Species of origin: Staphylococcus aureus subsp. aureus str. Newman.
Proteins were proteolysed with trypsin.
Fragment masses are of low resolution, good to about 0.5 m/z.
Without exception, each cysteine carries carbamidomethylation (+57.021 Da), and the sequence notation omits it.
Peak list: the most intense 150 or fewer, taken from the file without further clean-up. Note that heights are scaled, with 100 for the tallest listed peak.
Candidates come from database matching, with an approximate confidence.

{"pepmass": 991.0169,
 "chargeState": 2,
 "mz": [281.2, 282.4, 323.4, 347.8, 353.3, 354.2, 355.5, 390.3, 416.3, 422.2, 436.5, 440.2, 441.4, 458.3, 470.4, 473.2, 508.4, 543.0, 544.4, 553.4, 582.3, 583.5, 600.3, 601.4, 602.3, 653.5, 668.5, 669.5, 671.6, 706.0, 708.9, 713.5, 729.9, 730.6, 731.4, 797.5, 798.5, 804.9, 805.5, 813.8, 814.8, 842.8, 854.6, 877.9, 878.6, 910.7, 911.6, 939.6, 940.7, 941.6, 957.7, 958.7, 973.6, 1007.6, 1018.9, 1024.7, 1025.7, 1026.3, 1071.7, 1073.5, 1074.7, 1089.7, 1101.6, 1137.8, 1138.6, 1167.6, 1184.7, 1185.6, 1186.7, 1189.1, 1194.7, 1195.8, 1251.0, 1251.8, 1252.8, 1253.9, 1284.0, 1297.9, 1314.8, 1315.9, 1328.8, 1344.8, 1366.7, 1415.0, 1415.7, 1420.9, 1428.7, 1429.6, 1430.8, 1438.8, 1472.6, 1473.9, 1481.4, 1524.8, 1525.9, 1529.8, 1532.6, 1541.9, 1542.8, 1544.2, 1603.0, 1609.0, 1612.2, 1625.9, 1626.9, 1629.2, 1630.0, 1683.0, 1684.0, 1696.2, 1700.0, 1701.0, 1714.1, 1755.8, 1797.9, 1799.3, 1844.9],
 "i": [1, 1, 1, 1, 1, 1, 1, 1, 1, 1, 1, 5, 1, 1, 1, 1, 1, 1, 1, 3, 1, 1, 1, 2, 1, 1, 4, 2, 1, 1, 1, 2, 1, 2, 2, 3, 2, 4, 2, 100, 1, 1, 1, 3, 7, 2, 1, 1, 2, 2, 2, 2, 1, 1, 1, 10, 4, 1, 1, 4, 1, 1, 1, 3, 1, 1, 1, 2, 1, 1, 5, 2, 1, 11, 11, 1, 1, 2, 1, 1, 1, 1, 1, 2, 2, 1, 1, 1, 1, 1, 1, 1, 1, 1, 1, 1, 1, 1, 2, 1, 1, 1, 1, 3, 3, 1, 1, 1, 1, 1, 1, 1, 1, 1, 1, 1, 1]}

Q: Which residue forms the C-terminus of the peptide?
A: Arginine, written R.

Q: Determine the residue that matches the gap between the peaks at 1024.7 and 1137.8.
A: Gap: 113.1 | Match: leucine or isoleucine (L/I) | Residue mass: 113.1

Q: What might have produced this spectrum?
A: LLEPNYGGINLEDISAPR[Label:13C(6)15N(4)] (confidence 99%)

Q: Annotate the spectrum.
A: y_4 (440.2), y_4 iso1 (441.4), y_5 (553.4), y_6 (668.5), y_6 iso1 (669.5), b_6-NH3 (713.5), b_6 (730.6), y_7 (797.5), y_7 iso1 (798.5), y_15++ (813.8), y_16++ (877.9), y_9 (1024.7), y_9 iso1 (1025.7), y_10 (1137.8), y_10 iso1 (1138.6), y_11 (1194.7), y_11 iso1 (1195.8), y_12 (1251.8), y_12 iso1 (1252.8), y_13 (1415.0), y_15 (1625.9), y_15 iso1 (1626.9)

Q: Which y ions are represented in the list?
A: y4, y5, y6, y7, y9, y10, y11, y12, y13, y15 and y16.